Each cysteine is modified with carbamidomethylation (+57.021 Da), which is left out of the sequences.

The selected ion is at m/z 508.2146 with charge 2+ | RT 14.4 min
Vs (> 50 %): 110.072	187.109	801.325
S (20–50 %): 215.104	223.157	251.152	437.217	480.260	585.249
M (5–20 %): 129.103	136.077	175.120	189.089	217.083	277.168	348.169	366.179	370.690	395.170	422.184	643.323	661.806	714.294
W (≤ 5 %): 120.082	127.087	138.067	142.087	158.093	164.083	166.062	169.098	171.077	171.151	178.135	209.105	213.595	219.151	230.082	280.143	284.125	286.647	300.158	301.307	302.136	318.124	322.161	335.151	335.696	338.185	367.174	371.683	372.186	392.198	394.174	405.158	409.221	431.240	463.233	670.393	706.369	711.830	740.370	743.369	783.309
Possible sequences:
#1 DVSEYSCR - confident, 99%
Modifications: only the fixed ones | Elemental formula: C40H62N12O17S | Error: +6.9 ppm | Bonds covered: 6 of 7 | From protein: Sclerostin (SOST, Q9BQB4) | Protein positions: 74-81 | Species: Homo sapiens | Neutral mass: 1014.415 Da | Order taken from the database: D1-V2
Assignments:
Y immonium: 136.077
y1-NH3: 158.093
y1: 175.120
a2: 187.109
internal-SE-CO: 189.089
b2: 215.104
internal-SE: 217.083
b3-H2O: 284.125
b3: 302.136
y2-NH3: 318.124
y2: 335.151
y3-NH3: 405.158
y3: 422.184
y4: 585.249
y5: 714.294
y6-H2O: 783.309
y6: 801.325

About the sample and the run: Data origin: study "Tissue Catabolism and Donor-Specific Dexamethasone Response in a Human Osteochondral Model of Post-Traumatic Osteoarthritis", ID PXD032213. The sample was obtained from Homo sapiens. Proteins were subjected to digestion with trypsin. These are HCD spectra acquired on Q Exactive HF-X.